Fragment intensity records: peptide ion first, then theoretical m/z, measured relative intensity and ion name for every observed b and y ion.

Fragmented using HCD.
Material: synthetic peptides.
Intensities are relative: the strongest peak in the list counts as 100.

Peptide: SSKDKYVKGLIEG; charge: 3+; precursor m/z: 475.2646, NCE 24
175.071 5 b2
205.082 15 y2
273.648 2 b5++
303.166 1 b3
318.166 2 y3
355.179 4 b6++
404.714 3 b7++
418.193 4 b4
468.761 5 b8++
546.288 6 b5
553.814 27 b10++
610.356 100 b11++
616.366 4 y6
625.361 4 y11++
668.877 2 y12++
674.877 34 b12++
709.352 1 b6
715.435 3 y7
808.420 5 b7
936.515 2 b8

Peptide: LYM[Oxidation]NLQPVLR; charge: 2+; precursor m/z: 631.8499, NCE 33
175.119 24 y1
277.155 16 b2
288.203 8 y2
387.271 3 y3
424.190 10 b3
484.324 100 y4
493.776 6 y8++
538.233 9 b4
575.308 3 y9++
612.383 62 y5
651.317 5 b5
725.467 30 y6
839.510 69 y7
986.545 32 y8
1149.609 3 y9

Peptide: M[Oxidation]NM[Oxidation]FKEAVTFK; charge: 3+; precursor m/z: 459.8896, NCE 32
147.113 67 y1
198.118 3 y3++
247.652 8 y4++
262.086 17 b2
283.171 2 y5++
294.181 60 y2
342.646 2 b5++
395.229 100 y3
407.167 2 b6++
409.121 13 b3
411.740 11 y7++
485.274 15 y8++
494.297 47 y4
556.189 5 b4
558.792 14 y9++
565.334 51 y5
615.813 12 y10++
694.377 51 y6
822.472 11 y7
884.364 5 b7
969.540 6 y8

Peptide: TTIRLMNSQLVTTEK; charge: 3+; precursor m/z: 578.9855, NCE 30
147.113 20 y1
203.103 27 b2
236.648 2 b4++
276.155 11 y2
289.163 3 y5++
377.203 22 y3
415.731 8 b7++
459.247 27 b8++
472.288 10 b4
478.251 72 y4
523.277 9 b9++
577.319 97 y5
579.819 7 b10++
585.372 15 b5
690.403 100 y6
710.385 9 y12++
716.412 36 b6
766.927 63 y13++
817.451 16 y14++
818.462 18 y7
830.455 41 b7
905.494 14 y8
917.487 18 b8
1019.537 10 y9
1045.546 34 b9
1158.630 10 b10

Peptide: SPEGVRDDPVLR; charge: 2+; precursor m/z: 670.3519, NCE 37
175.119 27 y1
185.092 5 b2
288.203 3 y2
314.135 3 b3
371.156 2 b4
428.693 3 b8++
470.225 2 b5
477.220 3 b9++
484.324 100 y4
513.788 10 y9++
599.351 5 y5
626.326 2 b6
626.836 1 y11++
714.378 2 y6
741.353 6 b7
856.380 57 b8
1052.501 4 b10
1165.585 3 b11